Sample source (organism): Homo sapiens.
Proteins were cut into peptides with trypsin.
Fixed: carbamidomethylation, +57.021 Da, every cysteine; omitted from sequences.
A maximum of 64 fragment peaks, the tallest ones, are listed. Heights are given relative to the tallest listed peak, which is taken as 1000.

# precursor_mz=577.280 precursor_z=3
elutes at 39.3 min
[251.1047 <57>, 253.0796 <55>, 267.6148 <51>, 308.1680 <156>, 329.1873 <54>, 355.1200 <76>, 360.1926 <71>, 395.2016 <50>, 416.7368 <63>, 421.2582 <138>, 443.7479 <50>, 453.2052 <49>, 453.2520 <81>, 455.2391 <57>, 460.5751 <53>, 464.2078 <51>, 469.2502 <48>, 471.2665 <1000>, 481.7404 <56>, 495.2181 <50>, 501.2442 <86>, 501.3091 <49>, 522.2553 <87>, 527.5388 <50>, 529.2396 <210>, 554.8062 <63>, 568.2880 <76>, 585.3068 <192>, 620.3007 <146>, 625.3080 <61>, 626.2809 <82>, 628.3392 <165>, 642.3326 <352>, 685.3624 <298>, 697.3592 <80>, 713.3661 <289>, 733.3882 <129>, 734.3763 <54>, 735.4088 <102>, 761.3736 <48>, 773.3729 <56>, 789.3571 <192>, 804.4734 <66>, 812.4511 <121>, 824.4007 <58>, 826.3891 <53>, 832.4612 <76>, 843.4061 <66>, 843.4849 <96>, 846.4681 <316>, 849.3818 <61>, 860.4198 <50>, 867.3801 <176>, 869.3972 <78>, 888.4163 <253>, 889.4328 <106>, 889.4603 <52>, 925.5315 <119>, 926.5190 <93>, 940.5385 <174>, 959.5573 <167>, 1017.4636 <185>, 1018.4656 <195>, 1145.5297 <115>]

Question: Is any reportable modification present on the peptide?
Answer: Negative.

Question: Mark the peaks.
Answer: 471.27 = y4; 585.31 = y5; 642.33 = y6; 713.37 = y7; 529.24 = b4; 626.28 = b5; 789.36 = b6; 888.42 = b7; 1017.46 = b8; 1145.53 = b10; 453.25 = y4-H2O; 568.29 = y5-NH3; 625.31 = y6-NH3; 824.40 = y8-H2O; 251.10 = a2; 501.24 = a4; 360.19 = PYV internal; 1018.47 = b8 iso1

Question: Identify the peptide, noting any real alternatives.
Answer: DYLHPYVEAGNPQAR [99%]